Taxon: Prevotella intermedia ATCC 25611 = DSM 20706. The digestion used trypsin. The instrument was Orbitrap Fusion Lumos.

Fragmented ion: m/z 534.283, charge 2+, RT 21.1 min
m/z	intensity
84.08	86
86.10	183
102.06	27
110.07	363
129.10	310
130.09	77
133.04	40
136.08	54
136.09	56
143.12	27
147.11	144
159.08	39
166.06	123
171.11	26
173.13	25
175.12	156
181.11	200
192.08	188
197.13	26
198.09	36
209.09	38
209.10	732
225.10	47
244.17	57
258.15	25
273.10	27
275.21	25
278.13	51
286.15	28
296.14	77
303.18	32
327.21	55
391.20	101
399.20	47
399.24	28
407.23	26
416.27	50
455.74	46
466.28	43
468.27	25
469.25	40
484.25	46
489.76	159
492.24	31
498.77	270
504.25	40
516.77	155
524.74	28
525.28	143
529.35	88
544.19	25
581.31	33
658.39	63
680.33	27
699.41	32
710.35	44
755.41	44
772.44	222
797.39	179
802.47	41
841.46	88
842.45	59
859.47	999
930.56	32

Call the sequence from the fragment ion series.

Precursor (2+) at m/z 534.283: neutral mass 1066.551 Da.

The y series goes from the C-terminus, and its starting value is water plus a proton (19.018):
y1 175.12: +156.10 = R
y2 303.18: +128.06 = Q
y3 416.27: +113.09 = L/I
y4 529.35: +113.08 = L/I
y5 658.39: +129.04 = E
y6 772.44: +114.05 = N
y7 859.47: +87.03 = S
From the end of the y ladder to the whole peptide (MH+): 208.09 = a gap, perhaps A + H

b ions, from the N-terminus, starting at a proton (1.007):
b2 209.10: +208.09 = a gap, perhaps A + H
b3 296.14: +87.04 = S

Putting the steps together: [208.09]SNELLQR. This is not a full sequence. L = Leu or Ile.

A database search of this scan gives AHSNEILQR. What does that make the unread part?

The gap of 208.09 is AH, calculated 208.096.
Its calculated mass is 1066.552 Da, and the precursor gives 1066.551.

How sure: 0.99
Annotation:
175.12 → y1+
303.18 → y2+
416.27 → y3+
529.35 → y4+
658.39 → y5+
772.44 → y6+
859.47 → y7+
498.77 → y8++
209.10 → b2+
296.14 → b3+
286.15 → y2-NH3+
399.24 → y3-NH3+
755.41 → y6-NH3+
841.46 → y7-H2O+
842.45 → y7-NH3+
489.76 → y8-H2O++
278.13 → b3-H2O+
181.11 → a2+
525.28 → p-H2O++
225.10 → HS internal
86.10 → L/I immonium
102.06 → E immonium
110.07 → H immonium